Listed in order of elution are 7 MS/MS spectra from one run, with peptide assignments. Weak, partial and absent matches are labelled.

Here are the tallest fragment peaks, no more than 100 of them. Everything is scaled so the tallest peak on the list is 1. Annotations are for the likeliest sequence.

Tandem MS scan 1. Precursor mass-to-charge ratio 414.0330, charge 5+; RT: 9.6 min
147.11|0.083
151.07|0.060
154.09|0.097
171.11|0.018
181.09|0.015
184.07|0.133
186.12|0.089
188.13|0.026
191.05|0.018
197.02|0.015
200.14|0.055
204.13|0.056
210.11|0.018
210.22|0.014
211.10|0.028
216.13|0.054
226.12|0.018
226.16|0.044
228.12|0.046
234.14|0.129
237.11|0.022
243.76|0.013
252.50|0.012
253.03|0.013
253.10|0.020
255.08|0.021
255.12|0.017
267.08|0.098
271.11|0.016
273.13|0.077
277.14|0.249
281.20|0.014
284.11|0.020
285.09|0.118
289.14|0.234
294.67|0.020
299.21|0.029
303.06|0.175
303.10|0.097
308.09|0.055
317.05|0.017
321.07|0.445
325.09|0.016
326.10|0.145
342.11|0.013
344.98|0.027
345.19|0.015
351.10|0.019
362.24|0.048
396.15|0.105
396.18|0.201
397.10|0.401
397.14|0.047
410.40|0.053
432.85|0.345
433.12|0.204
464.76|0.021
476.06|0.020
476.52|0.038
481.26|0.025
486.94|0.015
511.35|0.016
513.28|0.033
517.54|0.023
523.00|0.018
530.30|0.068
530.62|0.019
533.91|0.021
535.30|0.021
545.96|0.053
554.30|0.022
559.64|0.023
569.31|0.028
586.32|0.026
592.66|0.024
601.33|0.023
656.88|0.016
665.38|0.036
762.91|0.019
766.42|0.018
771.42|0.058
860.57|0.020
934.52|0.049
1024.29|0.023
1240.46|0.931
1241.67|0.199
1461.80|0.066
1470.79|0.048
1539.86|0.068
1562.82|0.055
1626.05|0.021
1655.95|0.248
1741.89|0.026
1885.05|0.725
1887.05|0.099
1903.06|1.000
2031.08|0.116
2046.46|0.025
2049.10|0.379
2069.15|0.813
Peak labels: 147.11 is y(1), 234.14 is y(2), 362.24 is y(3), 665.38 is y(11)^2, 766.42 is y(13)^2, 1903.06 is y(16), 535.30 is b(4), 1562.82 is b(12), 216.13 is y(2)-H2O, 1885.05 is y(16)-H2O, 294.67 is b(5)-H2O^2
Putative IDs: {"YSRKAMYKRKYSAAKSK": "95%"}
Chemical formula: C92H152N28O24S | Monoisotopic mass: 2065.1255 Da | Matched intensity: 22% | Protein match: Large ribosomal subunit protein eL6 (RPL6, Q02878) | Taxon: Homo sapiens | Order not shown by the fragments: S2-K4, A5-M6, Y7-S12

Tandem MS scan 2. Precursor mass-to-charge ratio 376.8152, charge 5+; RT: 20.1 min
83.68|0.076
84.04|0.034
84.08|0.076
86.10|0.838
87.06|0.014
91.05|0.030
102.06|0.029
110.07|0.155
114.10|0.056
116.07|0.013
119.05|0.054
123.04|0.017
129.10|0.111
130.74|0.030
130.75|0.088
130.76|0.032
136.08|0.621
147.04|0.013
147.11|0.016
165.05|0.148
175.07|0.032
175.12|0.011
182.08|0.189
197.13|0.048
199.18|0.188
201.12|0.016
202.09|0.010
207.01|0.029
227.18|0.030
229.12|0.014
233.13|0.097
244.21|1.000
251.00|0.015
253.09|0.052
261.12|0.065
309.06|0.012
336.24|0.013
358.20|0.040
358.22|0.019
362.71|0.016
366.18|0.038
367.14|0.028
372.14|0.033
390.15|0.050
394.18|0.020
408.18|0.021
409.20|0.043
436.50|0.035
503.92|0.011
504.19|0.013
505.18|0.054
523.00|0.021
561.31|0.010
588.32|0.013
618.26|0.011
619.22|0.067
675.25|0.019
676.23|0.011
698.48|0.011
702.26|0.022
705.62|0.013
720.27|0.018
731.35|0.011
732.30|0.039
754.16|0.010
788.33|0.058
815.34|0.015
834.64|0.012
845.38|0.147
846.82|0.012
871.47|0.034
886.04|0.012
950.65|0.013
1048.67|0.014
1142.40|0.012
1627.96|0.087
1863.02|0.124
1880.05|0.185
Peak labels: none
Putative IDs: none found

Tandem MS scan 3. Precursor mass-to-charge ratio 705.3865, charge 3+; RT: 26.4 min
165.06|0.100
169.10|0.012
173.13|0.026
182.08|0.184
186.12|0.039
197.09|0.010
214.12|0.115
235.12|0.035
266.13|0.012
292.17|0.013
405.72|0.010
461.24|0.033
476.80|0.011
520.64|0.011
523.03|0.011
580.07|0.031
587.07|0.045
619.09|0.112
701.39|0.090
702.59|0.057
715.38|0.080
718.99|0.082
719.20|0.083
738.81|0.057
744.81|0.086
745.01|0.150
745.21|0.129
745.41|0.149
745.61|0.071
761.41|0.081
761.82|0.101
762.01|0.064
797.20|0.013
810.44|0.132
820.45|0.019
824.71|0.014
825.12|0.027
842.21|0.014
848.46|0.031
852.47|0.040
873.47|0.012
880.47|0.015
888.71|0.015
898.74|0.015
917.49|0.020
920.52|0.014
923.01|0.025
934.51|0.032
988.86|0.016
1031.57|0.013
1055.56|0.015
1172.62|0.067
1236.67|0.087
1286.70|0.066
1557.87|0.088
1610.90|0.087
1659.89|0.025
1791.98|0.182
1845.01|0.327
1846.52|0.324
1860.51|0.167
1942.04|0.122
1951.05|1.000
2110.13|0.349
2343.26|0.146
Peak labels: none
Putative IDs: no confident match

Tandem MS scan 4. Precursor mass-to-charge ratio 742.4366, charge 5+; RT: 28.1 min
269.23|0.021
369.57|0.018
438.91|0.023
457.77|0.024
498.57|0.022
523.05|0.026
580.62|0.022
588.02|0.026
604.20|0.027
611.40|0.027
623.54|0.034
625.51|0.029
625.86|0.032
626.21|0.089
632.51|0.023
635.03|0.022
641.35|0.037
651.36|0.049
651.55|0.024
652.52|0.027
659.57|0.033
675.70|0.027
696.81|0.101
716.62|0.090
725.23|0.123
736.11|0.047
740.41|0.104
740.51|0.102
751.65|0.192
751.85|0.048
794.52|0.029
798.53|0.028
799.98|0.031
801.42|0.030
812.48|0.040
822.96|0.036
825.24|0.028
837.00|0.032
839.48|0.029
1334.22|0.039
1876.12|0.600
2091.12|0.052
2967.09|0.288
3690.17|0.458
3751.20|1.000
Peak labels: none
Putative IDs: unassigned

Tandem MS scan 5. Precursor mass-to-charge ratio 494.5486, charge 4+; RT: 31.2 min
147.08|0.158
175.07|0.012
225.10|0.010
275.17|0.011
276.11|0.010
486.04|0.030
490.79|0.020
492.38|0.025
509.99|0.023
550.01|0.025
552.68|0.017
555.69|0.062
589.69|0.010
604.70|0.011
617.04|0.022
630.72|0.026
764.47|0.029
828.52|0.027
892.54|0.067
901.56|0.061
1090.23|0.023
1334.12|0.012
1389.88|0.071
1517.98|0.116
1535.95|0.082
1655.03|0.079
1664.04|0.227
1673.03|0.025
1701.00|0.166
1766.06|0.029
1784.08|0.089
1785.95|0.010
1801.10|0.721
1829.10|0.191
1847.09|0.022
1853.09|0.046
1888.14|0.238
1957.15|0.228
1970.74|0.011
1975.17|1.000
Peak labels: 147.08 is y(1), 275.17 is y(2), 1535.95 is y(12), 1664.04 is y(13), 1801.10 is y(14), 1888.14 is y(15), 175.07 is b(2), 1701.00 is b(14), 1829.10 is b(15), 1784.08 is y(14)-NH3, 892.54 is y(14)-NH3^2, 1975.17 is precursor, 225.10 is internal SH
Putative IDs: {"SSHKTFRIKRFLAKKQ": "90%"}
Chemical formula: C90H151N29O21 | Monoisotopic mass: 1974.1639 Da | Matched intensity: 74% | Protein match: Large ribosomal subunit protein eL39 (RPL39, P62891) | Taxon: Homo sapiens | Order not shown by the fragments: T5-K14

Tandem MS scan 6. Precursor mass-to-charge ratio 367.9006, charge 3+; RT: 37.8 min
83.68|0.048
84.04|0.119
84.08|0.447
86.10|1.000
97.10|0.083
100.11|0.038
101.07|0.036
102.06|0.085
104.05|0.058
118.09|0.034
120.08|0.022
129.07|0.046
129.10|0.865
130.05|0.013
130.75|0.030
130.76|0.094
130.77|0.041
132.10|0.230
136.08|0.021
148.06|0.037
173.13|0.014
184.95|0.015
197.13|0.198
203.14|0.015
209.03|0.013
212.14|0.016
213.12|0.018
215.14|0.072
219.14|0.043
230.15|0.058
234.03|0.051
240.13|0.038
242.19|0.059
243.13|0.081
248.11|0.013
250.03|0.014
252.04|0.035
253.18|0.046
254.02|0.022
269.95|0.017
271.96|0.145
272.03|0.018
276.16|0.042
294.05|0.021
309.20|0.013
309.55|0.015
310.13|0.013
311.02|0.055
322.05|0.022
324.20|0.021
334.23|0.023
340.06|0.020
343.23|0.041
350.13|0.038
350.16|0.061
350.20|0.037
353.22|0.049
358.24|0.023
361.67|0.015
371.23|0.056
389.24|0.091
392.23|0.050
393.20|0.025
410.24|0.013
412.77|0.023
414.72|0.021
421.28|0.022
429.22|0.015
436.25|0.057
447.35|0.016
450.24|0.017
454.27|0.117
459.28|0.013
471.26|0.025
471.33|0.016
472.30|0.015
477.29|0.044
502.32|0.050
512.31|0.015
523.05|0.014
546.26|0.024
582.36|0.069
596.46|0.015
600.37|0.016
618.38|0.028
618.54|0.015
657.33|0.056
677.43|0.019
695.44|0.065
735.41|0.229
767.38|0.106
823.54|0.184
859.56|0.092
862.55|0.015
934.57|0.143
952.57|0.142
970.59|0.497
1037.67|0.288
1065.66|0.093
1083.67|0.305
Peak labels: 132.10 is y(1), 389.24 is y(3), 502.32 is y(4), 859.56 is y(7), 243.13 is b(2), 371.23 is b(3), 600.37 is b(5), 421.28 is b(7)^2, 970.59 is b(8), 353.22 is b(3)-H2O, 454.27 is b(4)-H2O, 582.36 is b(5)-H2O, 695.44 is b(6)-H2O, 823.54 is b(7)-H2O, 952.57 is b(8)-H2O, 102.06 is a(1), 215.14 is a(2), 343.23 is a(3), 358.24 is internal KTK, 471.33 is internal IKTK, 84.04 is Imm-E-H2O, 84.08 is Imm-K-NH3, 86.10 is Imm-L/I
Putative IDs: {"EIKTKIKEL": "95%"}
Chemical formula: C50H92N12O15 | Monoisotopic mass: 1100.6805 Da | Matched intensity: 45% | Protein match: Heat shock protein 105 kDa (HSPH1, Q92598) | Taxon: Homo sapiens | Order not shown by the fragments: E1-I2, T4-K5

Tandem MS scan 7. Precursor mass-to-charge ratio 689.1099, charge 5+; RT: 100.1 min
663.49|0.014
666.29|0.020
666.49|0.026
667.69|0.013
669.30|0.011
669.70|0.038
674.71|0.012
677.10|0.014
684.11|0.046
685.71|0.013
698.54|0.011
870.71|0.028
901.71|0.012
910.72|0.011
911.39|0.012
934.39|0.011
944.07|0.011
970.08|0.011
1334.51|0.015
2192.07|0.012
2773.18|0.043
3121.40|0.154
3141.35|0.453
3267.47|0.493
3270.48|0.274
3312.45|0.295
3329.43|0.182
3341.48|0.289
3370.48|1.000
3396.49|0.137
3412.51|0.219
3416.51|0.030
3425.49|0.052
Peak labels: none
Putative IDs: no peptide assigned

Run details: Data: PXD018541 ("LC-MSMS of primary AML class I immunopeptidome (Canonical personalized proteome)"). The sample is from Homo sapiens. Sample details: material: leukemic blasts; clinical group: acute myeloid leukemia; extract: MHC class I peptides. Protease digestion: not performed. These spectra were measured on Q Exactive HF.